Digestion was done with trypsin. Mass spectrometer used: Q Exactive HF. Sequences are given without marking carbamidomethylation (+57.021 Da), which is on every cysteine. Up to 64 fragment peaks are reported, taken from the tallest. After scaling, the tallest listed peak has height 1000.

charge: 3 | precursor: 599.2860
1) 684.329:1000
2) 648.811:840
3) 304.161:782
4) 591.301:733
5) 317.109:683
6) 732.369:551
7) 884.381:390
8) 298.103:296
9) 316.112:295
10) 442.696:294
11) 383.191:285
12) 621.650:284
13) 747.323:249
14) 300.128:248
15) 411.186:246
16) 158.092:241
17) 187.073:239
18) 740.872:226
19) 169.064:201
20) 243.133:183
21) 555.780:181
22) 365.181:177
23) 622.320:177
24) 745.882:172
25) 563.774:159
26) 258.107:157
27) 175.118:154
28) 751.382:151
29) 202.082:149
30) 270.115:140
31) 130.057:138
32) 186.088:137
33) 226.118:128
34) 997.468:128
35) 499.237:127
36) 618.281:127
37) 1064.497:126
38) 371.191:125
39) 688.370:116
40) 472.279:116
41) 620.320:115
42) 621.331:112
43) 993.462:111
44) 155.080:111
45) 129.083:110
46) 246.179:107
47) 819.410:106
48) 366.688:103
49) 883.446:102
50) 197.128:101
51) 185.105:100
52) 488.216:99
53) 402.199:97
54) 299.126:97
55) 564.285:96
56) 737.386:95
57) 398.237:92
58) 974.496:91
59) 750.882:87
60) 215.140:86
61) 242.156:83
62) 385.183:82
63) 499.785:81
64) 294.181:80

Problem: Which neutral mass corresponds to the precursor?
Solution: Taking the proton mass 1.00728 off the m/z and then multiplying by 3 gives 1794.836 Da.

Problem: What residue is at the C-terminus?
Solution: The residue is arginine (R).

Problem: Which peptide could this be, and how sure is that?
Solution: EGEIAGELLHEQADER [near certain]

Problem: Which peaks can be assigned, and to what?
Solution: [(684.329, "y(12)(2+)"), (648.811, "y(11)(2+)"), (304.161, "y(2)"), (884.381, "y(7)"), (298.103, "b(3)-H2O"), (316.112, "b(3)"), (442.696, "y(7)(2+)"), (747.323, "y(6)"), (411.186, "b(4)-H2O"), (158.092, "y(1)-NH3"), (187.073, "b(2)"), (740.872, "y(13)(2+)"), (243.133, "EI internal"), (555.780, "y(9)(2+)"), (258.107, "EQ internal"), (175.118, "y(1)"), (997.468, "y(8)"), (499.237, "y(8)(2+)"), (618.281, "y(5)"), (371.191, "GEIA internal"), (215.140, "EI-CO internal")]

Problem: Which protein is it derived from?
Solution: Arabinose import ATP-binding protein AraG (araG, P0AAF5), residues 474 to 489.

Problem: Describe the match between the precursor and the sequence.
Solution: Calculated m/z 599.2867 implies an error of -1.3 ppm.

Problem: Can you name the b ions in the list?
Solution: b2 and b3.